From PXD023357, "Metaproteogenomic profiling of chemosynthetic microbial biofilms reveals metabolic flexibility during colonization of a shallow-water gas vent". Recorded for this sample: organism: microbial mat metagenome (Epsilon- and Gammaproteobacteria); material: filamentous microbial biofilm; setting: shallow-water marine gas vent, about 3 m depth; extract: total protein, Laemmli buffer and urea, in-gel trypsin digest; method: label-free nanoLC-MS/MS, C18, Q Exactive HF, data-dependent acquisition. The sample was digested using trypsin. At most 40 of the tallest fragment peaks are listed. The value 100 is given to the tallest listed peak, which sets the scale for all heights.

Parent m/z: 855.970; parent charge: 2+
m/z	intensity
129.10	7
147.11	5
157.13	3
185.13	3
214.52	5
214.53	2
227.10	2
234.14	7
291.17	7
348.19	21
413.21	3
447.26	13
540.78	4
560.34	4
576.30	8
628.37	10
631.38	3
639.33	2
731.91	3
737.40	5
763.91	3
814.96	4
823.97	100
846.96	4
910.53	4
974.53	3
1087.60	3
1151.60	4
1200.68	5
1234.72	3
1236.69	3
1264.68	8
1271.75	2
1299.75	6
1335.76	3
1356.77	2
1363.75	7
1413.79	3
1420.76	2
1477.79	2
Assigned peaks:
- 147.11: y1 +K
- 234.14: y2 +S
- 291.17: y3 +G
- 348.19: y4 +G
- 447.26: y5 +V
- 560.34: y6 +I
- 631.38: y7 +A
- 974.53: y10 +PM[Oxidation]V
- 763.91: y15 2+
- 185.13: b2 +AL
- 413.21: b4 +NN
- 737.40: b7 +PAR
- 540.78: b10 2+ +PM[Oxidation]V
- 1151.60: b11 +A
- 576.30: b11 2+
- 1264.68: b12 +I
- 1363.75: b13 +V
- 1420.76: b14 +G
- 1477.79: b15 +G
- 129.10: y1-H2O
- 910.53: y10-CH4SO
- 1234.72: y13-CH4SO
- 731.91: y15-CH4SO 2+
- 1087.60: b11-CH4SO
- 1200.68: b12-CH4SO
- 1299.75: b13-CH4SO
- 1356.77: b14-CH4SO
- 1413.79: b15-CH4SO
- 157.13: a2
- 1236.69: a12
- 1335.76: a13
- 823.97: parent-CH4SO 2+
- 846.96: parent-H2O 2+
Proposed sequence: ALNNPARPM[Oxidation]VAIVGGSK 99%
Molecular formula: C73H127N23O22S | Theoretical neutral mass: 1709.9247 Da | Backbone bonds with an ion: 10 of 16 | Order not shown by the fragments: A1-L2, P5-R7, P8-V10